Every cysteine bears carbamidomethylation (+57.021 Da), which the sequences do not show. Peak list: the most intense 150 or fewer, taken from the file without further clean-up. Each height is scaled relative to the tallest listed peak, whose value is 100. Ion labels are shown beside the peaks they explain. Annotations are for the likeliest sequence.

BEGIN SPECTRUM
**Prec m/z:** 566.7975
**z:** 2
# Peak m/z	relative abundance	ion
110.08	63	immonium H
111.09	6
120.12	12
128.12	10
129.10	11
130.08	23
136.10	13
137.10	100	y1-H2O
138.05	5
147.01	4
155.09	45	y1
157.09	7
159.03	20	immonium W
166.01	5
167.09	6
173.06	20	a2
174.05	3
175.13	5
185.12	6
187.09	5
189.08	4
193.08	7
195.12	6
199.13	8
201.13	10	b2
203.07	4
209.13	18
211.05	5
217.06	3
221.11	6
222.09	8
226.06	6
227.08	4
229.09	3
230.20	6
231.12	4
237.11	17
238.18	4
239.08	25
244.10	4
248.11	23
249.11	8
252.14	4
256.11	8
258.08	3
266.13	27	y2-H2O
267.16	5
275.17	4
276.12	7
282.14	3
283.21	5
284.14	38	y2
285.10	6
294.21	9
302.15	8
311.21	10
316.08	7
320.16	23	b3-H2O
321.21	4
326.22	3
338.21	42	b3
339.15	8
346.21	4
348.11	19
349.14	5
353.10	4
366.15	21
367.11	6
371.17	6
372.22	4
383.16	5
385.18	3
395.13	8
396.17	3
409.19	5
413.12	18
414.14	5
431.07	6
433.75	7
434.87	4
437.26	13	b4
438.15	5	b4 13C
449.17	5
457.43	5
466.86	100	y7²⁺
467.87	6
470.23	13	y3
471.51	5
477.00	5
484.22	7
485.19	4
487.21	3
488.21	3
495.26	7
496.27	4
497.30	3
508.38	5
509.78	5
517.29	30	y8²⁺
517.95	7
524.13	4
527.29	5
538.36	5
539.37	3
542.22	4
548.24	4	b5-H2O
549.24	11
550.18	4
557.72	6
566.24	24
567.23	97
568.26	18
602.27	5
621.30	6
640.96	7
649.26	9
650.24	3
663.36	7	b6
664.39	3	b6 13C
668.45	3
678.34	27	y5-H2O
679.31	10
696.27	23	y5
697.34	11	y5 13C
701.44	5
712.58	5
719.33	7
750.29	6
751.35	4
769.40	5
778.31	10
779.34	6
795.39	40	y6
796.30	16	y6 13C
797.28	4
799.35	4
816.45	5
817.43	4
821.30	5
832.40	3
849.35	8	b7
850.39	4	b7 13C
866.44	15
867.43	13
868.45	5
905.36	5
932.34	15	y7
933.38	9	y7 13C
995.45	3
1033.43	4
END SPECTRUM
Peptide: VTHVEPWEK[Label:13C(6)15N(2)] [very high]
Chemical formula: C46[13C]6H77N11[15N]2O15
Precursor error: +0.0 ppm
Share of listed intensity explained: 43%
Precursor neutral mass: 1131.580 Da
Residues whose order the peaks leave open: E5-P6

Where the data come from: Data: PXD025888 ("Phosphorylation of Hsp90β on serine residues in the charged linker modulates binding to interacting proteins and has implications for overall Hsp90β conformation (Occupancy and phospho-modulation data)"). Source organism: Homo sapiens. Instrument = Orbitrap Fusion. Fragment masses are of low resolution, good to about 0.5 m/z.